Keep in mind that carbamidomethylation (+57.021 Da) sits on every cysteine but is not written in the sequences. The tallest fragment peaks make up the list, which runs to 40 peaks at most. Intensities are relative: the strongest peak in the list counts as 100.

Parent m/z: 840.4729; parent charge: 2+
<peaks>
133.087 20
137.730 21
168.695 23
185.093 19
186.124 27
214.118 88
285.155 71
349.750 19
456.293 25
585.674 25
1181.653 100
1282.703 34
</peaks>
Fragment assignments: a2 = 186.124, b2 = 214.118, b3 = 285.155, y4 = 456.293, y11 = 1181.653, y12 = 1282.703
Peptide: NVALTPEGESLLPLAR [highly likely, 90%]
Calculated mass: 1678.9254 Da; Precursor mass error: +3.5 ppm; Explained intensity: 73%; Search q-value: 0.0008; Measured neutral mass: 1678.931 Da

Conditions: Protein digestion was performed with trypsin. Peptides were fragmented with HCD and the spectra were recorded on Q Exactive.